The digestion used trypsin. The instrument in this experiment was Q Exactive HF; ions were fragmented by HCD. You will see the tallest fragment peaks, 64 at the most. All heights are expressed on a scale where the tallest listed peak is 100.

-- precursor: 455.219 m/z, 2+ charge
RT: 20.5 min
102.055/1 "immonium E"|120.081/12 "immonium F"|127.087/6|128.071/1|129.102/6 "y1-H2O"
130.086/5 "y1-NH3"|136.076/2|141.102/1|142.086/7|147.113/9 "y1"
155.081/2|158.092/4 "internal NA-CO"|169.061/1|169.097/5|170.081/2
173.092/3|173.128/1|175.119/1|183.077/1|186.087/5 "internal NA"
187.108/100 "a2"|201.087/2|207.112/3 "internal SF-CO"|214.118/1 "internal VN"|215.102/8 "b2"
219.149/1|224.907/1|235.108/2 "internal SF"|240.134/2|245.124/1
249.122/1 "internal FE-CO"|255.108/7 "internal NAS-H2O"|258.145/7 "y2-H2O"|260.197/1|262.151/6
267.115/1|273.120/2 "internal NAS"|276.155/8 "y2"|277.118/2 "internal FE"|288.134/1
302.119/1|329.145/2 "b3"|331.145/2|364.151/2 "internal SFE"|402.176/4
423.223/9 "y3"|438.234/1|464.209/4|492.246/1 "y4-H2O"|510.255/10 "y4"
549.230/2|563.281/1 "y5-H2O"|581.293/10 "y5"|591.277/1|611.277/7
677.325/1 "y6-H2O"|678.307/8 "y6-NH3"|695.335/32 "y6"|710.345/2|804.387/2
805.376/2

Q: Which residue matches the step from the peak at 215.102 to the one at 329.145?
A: Measured gap 114.043 versus residue mass 114.043: a match to asparagine (N).

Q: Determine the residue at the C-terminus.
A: The residue is lysine (K).

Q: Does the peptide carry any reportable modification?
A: No modifications to list.

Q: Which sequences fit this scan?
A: DVNASFEK (very strong)

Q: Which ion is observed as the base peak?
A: Ion: a2. m/z: 187.108. Corresponds to the first 2 residues (DV), charge 1+, minus CO.